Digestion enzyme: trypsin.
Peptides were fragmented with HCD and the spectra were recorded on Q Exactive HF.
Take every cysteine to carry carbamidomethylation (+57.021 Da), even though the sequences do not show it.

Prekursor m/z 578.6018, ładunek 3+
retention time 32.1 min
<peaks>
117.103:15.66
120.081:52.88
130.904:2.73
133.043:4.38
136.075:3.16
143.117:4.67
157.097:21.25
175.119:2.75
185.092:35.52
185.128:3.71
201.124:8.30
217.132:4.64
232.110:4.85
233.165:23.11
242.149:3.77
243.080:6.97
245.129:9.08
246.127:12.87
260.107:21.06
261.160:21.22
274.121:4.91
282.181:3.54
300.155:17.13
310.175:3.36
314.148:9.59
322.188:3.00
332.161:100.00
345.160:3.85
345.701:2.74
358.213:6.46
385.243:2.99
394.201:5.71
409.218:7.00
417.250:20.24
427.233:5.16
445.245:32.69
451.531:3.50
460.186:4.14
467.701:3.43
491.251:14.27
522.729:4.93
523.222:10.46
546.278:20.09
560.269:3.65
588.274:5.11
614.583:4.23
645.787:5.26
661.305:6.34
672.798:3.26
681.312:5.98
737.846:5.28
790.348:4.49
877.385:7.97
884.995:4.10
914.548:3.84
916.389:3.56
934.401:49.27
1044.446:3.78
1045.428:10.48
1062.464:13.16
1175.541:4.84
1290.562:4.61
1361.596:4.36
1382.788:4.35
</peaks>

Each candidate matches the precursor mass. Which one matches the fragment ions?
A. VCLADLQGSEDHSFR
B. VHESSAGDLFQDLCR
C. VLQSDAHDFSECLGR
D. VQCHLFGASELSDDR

Selected: A, VCLADLQGSEDHSFR. Matching b and y ions: 18 for A, 1 for B, 1 for C and 1 for D.

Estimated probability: 0.99
Assignments: 175.119 (y1), 322.188 (y2), 409.218 (y3), 546.278 (y4), 661.305 (y5), 790.348 (y6), 877.385 (y7), 934.401 (y8), 467.701 (y8(2+)), 1062.464 (y9), 1175.541 (y10), 588.274 (y10(2+)), 1290.562 (y11), 645.787 (y11(2+)), 1361.596 (y12), 681.312 (y12(2+)), 737.846 (y13(2+)), 260.107 (b2), 916.389 (y8-18), 1044.446 (y9-18), 1045.428 (y9-17), 522.729 (y9-18(2+)), 523.222 (y9-17(2+)), 672.798 (y12-17(2+)), 232.110 (a2), 300.155 (internal-LAD), 345.160 (internal-CLA), 460.186 (internal-CLAD), 120.081 (immonium F), 133.043 (immonium C(cam))